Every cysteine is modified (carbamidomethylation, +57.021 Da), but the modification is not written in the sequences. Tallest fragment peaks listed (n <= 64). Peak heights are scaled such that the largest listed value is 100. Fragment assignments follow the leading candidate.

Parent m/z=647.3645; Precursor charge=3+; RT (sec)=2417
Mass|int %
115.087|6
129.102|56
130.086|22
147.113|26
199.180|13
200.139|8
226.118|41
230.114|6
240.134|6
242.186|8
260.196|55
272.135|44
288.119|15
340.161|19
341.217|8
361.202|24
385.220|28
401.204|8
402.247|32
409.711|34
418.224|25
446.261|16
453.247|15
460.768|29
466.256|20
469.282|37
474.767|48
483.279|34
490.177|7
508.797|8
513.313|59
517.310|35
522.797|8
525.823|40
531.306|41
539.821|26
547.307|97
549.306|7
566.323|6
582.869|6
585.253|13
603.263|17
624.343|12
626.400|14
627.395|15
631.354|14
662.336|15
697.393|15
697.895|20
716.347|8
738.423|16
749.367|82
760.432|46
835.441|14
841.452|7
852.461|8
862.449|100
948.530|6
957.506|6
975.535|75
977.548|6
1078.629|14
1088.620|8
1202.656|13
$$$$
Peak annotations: 147.113 = y1 +K, 260.196 = y2 +L, 446.261 = y4 +GE, 547.307 = y5 +T, 662.336 = y6 +D, 749.367 = y7 +S, 862.449 = y8 +I, 975.535 = y9 +L, 1088.620 = y10 +L, 1202.656 = y11 +N, 272.135 = b2 +RD, 385.220 = b3 +L, 513.313 = b4 +K, 738.423 = b6 +PQ, 852.461 = b7 +N, 483.279 = b8^2+ +L, 1078.629 = b9 +L, 539.821 = b9^2+, 697.393 = b12^2+ +ISD, 129.102 = y1-H2O, 130.086 = y1-NH3, 242.186 = y2-H2O, 361.202 = b6-NH3^2+, 835.441 = b7-NH3, 418.224 = b7-NH3^2+, 948.530 = b8-NH3, 474.767 = b8-NH3^2+, 531.306 = b9-NH3^2+, 226.118 = int(PQ), 288.119 = int(TGE), 340.161 = int(PQN), 341.217 = int(NLL), 401.204 = int(TGEL), 453.247 = int(PQNL), 697.895 = b12^2+ isotope
Top candidate: RDLKPQNLLISDTGELK [99%]
PTMs: none
Calculated mass: 1939.0738 Da
Cleavages seen: 13 of 16
Protein: Cyclin-dependent kinase 14 (CDK14, O94921)
Location: 255-271
Observed mass: 1939.072 Da

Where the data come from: The biological material was derived from Homo sapiens. MS/MS fragmentation: HCD.